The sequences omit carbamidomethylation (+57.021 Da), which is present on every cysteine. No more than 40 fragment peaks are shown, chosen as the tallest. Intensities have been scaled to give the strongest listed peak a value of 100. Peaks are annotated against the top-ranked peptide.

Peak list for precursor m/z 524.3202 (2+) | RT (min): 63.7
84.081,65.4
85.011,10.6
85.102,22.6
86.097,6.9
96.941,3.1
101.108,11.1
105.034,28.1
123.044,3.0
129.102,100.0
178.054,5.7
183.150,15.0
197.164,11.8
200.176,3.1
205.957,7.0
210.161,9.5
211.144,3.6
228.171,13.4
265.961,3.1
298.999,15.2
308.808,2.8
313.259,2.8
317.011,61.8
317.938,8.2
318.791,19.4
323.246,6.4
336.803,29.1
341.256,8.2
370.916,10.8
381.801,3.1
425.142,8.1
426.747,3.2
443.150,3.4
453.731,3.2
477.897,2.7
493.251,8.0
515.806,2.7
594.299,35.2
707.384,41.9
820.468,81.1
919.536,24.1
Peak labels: {"immonium K-NH3": 84.081, "immonium L/I": 86.097, "a1": 101.108, "a2": 200.176, "b2-H2O": 210.161, "b2-NH3": 211.144, "b2": 228.171, "a3": 313.259, "b3-H2O": 323.246, "b3": 341.256, "y4": 493.251, "precursor-NH3++": 515.806, "y5": 594.299, "y6": 707.384, "y7": 820.468, "y8": 919.536}
Best hit: KVIITNFGR
Probability: 0.99
Calculated monoisotopic mass: 1046.6237 Da
Error: +2.1 ppm
Bond coverage: 5 of 8
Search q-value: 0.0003
Neutral mass: 1046.626 Da
Order not shown by the fragments: N6-R9

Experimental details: Species in the dataset: Leishmania tarentolae and Trypanosoma cruzi strain CL Brener. Enzyme: trypsin. Spectrometer: Q Exactive.